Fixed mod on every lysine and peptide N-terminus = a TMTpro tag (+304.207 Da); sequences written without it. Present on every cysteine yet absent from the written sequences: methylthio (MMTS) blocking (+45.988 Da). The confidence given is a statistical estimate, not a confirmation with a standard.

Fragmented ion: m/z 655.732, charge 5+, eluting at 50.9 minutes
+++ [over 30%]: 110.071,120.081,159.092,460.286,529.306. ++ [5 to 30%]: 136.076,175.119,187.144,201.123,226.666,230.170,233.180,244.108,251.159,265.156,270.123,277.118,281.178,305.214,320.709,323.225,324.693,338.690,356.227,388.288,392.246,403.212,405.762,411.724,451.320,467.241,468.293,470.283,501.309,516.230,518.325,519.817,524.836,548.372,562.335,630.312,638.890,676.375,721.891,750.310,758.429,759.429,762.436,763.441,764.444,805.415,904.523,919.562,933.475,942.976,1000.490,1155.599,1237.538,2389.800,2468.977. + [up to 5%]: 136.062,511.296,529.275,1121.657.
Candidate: SHFEQWGTLTDCVVMRDPNTKR - 0.90
Theoretical neutral mass: 3273.6342 Da
Explained intensity: 57%
Order not fixed by the main ion series: W6-L9, T10-D17, P18-K21
Fragment assignments:
120.08: imm. F
460.29: y5++
529.31: b2+
159.09: imm. W
110.07: imm. H
265.16: b2++
403.21: b4++
175.12: y1+
392.25: b1+
919.56: y5+
467.24: b5++
305.21: tag ion
805.42: b4+
501.31: a2+
338.69: b3++
942.98: y13++
933.48: b5+
630.31: b8-H2O++
277.12: int FE
244.11: int WG
676.38: b3+
511.30: b2-H2O+

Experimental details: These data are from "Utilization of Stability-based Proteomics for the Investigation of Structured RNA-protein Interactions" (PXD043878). The sample derives from Homo sapiens. Experimental condition: strain: LNCaP; material: nuclear lysate. Enzymatic digestion was performed using trypsin. Fragment spectra were generated by HCD and measured on Orbitrap Exploris 480.